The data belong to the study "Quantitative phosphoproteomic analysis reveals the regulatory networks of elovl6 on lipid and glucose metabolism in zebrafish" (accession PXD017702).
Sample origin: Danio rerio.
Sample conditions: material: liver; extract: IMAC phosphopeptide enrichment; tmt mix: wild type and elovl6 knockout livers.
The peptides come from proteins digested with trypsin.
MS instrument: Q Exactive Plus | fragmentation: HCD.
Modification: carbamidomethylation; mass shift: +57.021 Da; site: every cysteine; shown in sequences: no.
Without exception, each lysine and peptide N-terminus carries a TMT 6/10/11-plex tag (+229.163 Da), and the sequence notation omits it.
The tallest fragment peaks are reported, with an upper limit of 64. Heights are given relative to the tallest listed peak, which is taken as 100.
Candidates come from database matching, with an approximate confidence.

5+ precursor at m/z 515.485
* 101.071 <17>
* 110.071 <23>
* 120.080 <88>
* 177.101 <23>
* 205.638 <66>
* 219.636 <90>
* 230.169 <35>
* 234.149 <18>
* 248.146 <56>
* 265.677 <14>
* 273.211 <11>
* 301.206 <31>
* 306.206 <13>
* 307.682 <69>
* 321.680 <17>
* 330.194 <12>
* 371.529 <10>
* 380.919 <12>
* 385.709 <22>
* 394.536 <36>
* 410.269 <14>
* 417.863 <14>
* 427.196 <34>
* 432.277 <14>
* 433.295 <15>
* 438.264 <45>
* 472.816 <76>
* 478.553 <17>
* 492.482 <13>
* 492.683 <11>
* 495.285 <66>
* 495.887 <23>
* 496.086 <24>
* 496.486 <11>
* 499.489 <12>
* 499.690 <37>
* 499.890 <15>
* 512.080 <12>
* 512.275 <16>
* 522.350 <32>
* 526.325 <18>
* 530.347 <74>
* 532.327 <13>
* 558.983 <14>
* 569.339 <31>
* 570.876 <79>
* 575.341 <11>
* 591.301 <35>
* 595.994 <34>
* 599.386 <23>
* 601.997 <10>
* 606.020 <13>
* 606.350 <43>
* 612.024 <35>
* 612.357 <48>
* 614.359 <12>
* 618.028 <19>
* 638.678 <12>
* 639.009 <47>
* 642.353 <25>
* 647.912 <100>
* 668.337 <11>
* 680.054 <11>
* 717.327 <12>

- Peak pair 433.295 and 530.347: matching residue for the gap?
  Spacing 97.052 -> proline (P), residue mass 97.053.

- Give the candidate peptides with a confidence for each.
  * AHGFQEGRS[Phospho]PGPVGKPGK, probability 99%

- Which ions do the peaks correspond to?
  imm Q 101.071, imm H 110.071, imm F 120.080, b2^2 219.636, tag ion 230.169, b3^2 248.146, y3^2 265.677, a1 273.211, b1 301.206, b4^2 321.680, b8^3 371.529, y7^3 380.919, b5^2 385.709, a2 410.269, b9^3 427.196, y9^3 432.277, y2 433.295, b2 438.264, y5^2 472.816, b11^3 478.553, b3 495.285, prec-98^5 495.887, prec-98^5 iso1 496.086, prec-17^5 512.080, y6^2 522.350, y3 530.347, y12^3 558.983, y7^2 570.876, b9-98^2 591.301, y8^2 599.386, y13^3 601.997, a4 614.359, b4 642.353, y9^2 647.912, b11-98^2 668.337, b11^2 717.327

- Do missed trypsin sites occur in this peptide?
  The sequence shows 1: after R8.

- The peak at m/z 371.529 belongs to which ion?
  The peak at m/z 371.529 belongs to b8^3, i.e. the first 8 residues (AHGFQEGR), charge 3+.

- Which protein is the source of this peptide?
  Interferon regulatory factor 2-binding protein 2-B (irf2bp2b, Q7T2G1), residues 60 to 77.

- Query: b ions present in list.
  b1, b2, b3, b4, b5, b8, b9 and b11.